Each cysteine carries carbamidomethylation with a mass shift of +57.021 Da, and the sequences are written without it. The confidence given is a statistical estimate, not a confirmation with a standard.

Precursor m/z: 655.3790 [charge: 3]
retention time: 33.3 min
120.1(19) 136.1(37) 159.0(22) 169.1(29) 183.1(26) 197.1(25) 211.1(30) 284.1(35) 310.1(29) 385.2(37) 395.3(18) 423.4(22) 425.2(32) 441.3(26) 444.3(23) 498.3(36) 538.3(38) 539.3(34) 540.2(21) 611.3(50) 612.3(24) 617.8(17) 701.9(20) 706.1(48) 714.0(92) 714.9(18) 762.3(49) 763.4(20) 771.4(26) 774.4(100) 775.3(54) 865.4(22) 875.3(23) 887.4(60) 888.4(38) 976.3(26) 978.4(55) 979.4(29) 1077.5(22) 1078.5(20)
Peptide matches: {"LPVIDPATGNVLYILTHK": "low, 60%", "LPVIDPISGNALYILTHK": "very low, 35%"}
Measured neutral mass: 1963.115 Da
Identified fragments (best match): imm(Y) 136.1; a2+ 183.1; b2+ 211.1; y2+ 284.1; b3+ 310.1; y3+ 385.2; a4+ or b8-H2O++ 395.3; y7++ or y12+++ 444.3; y4+ 498.3; b5+ 538.3; y5+ 611.3; y5+ isotope 612.3; y17+++ 617.8; y13++ 714.0; y14++ 771.4; y6+ 774.4; y6+ isotope 775.3; y7+ 887.4; y7+ isotope 888.4; b10+ 978.4; b10+ isotope 979.4; b11+ 1077.5

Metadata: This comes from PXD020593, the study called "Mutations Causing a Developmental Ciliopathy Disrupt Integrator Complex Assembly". The study's record names Drosophila melanogaster and Homo sapiens. Sample details: strain: S2. The digest was prepared with trypsin. These spectra were measured on Orbitrap Fusion. Expect fragment mass errors of up to 0.5 m/z.